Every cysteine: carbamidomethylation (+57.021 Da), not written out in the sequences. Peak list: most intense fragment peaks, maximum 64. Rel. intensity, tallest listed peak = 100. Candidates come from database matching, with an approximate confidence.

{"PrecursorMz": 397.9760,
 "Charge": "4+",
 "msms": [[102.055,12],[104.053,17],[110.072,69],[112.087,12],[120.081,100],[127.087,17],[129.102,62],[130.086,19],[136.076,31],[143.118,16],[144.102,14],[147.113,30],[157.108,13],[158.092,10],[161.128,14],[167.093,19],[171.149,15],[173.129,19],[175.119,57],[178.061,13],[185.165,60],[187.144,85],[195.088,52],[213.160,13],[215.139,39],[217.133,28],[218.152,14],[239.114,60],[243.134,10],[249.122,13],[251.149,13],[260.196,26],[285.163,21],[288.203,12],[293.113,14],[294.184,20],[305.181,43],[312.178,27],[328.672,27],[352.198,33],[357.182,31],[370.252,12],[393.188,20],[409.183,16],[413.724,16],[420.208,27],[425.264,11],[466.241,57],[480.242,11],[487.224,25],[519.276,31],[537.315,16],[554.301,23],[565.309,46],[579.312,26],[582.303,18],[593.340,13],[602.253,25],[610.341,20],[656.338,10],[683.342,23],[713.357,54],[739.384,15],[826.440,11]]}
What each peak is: no assignments
Call: none found

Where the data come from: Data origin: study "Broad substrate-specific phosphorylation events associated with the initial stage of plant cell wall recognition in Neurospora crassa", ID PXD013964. The analysed material came from Neurospora crassa. Sample details: strain: FGSC 2489; genotype: wild type; medium: Vogel's salts, pre-grown on 2% sucrose; treatment: glucomannodextrins; dose: 2 mM; time: 2 minute. Proteolytic enzyme: trypsin. Data were collected on Q Exactive.